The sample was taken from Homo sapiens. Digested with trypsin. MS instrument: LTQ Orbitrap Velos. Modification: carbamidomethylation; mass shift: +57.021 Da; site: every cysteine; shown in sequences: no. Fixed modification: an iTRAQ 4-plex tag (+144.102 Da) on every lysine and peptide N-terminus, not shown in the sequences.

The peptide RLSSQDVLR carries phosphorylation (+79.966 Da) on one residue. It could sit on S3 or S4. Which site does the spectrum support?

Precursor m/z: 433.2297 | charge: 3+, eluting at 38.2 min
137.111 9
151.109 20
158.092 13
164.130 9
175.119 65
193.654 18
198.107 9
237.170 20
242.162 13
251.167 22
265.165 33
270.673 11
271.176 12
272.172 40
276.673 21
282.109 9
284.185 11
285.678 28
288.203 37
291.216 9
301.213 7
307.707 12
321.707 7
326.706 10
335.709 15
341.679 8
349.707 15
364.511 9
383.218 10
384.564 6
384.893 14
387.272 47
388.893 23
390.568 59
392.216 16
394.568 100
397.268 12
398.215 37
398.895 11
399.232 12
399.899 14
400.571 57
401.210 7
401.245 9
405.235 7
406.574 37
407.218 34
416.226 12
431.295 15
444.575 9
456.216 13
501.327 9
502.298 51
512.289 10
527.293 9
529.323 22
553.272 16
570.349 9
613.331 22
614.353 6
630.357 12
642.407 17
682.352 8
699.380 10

Result: site S4, RLSS(ph)QDVLR. b3++ at 251.167 and b3 at 501.327: consistent with S4, not with S3.

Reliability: very likely, 95%
Peak identities: b1++ 151.109, y1-NH3 158.092, y1 175.119, b3-H2O++ 242.162, b3++ 251.167, y2-NH3 271.176, b4-H3PO4++ 285.678, y2 288.203, b1 301.213, b5-H3PO4++ 349.707, y3 387.272, b2-NH3 397.268, p-H3PO4+++ 400.571, b6-H3PO4++ 407.218, b3 501.327, y4 502.298, b4-H3PO4 570.349, y5-NH3 613.331, y5 630.357, y6-H3PO4 699.380